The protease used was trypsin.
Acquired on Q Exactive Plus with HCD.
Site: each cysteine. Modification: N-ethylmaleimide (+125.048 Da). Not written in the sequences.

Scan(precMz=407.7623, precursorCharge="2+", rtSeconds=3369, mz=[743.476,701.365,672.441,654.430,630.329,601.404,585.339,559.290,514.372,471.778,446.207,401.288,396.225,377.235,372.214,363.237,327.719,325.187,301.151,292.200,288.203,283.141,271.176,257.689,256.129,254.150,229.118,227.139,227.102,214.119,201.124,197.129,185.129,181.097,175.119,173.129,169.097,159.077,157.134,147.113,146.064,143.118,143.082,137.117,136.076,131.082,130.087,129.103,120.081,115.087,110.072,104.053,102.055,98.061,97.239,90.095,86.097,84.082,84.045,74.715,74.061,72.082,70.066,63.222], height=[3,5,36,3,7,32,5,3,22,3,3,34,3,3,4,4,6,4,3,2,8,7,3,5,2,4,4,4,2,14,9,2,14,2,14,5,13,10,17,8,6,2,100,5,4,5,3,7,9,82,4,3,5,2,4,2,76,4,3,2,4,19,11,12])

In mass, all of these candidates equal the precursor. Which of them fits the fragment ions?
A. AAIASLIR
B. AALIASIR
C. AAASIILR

AAASIILR, option C. b and y ion matches: 6 for A, 5 for B and 11 for C.

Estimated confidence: 99%
Ion assignments:
immonium L/I: 86.097
a2: 115.087
internal AS-CO: 131.082
b2: 143.082
internal AS: 159.077
internal SI-CO: 173.129
y1: 175.119
internal SI: 201.124
b3: 214.119
y4(2+): 257.689
y2-NH3: 271.176
b4-H2O: 283.141
y2: 288.203
y5-H2O(2+): 292.200
b4: 301.151
y6-H2O(2+): 327.719
y7-H2O(2+): 363.237
b5-H2O: 396.225
y3: 401.288
y4: 514.372
y5: 601.404
y6-H2O: 654.430
y6: 672.441
y7: 743.476